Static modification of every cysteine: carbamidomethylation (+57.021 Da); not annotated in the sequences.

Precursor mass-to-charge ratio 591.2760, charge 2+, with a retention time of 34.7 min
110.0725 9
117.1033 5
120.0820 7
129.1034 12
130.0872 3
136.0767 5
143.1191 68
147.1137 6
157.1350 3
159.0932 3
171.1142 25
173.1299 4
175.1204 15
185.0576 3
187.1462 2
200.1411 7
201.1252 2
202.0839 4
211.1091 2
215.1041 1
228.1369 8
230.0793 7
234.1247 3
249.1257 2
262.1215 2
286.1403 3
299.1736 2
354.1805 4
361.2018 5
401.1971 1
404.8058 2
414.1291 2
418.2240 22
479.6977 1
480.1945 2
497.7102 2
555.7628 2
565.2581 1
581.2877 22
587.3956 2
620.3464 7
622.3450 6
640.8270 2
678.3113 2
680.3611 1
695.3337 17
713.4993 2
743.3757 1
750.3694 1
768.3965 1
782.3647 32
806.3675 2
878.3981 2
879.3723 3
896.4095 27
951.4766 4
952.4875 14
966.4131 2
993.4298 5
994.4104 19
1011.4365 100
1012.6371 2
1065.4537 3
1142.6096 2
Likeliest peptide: AVN[+0.9840]NSNYGWR
Reliability: very strong, 99%
Elemental formula: C51H72N16O17 | Calculated monoisotopic mass: 1180.5261 Da | Error: +9.6 ppm | Explained intensity: 72% | Cleavages seen: 8 of 9 | Observed mass: 1180.537 Da
Ion assignments: 175.1204 [y1], 361.2018 [y2], 418.2240 [y3], 581.2877 [y4], 695.3337 [y5], 782.3647 [y6], 896.4095 [y7], 1011.4365 [y8], 171.1142 [b2], 286.1403 [b3], 401.1971 [y3-NH3], 678.3113 [y5-NH3], 878.3981 [y7-H2O], 993.4298 [y8-H2O], 994.4104 [y8-NH3], 497.7102 [y8-NH3++], 143.1191 [a2], 202.0839 [internal NS], 215.1041 [internal VN[+0.9840]], 230.0793 [internal N[+0.9840]N], 136.0767 [imm(Y)], 159.0932 [imm(W)]

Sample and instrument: Source species: Homo sapiens. Digestion: trypsin. Fragmented using HCD.